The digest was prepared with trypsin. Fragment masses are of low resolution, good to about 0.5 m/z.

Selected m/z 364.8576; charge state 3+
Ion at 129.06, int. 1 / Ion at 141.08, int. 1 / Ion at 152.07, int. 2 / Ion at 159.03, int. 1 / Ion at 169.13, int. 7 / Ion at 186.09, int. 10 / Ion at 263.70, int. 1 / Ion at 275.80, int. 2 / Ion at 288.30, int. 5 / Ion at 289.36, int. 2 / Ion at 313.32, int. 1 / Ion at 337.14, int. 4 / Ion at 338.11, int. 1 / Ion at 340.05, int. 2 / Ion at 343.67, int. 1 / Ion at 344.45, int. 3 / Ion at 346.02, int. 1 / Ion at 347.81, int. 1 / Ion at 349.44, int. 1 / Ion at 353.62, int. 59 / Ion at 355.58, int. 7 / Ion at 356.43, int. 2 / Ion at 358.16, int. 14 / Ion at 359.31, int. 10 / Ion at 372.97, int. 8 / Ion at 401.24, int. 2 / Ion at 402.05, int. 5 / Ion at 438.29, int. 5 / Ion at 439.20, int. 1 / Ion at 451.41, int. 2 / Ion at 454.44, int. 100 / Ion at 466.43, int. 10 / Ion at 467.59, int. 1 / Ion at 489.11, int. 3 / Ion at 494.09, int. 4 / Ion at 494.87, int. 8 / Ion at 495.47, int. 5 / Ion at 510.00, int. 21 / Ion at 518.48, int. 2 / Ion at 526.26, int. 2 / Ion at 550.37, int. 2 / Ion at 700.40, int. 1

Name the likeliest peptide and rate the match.
GQYGHVYLR
Match confidence: 99%

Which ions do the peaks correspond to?
| m/z | ion |
|---|---|
| 288.30 | y2 +LR |
| 451.41 | y3 +Y |
| 550.37 | y4 +V |
| 275.80 | y4 2+ |
| 344.45 | y5 2+ +H |
| 372.97 | y6 2+ +G |
| 454.44 | y7 2+ +Y |
| 518.48 | y8 2+ +Q |
| 186.09 | b2 +GQ |
| 510.00 | y8-NH3 2+ |
| 169.13 | b2-NH3 |

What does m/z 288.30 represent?
mz=288.30; ion=y2; description=the last 2 residues (LR), charge 1+

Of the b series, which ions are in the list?
b2.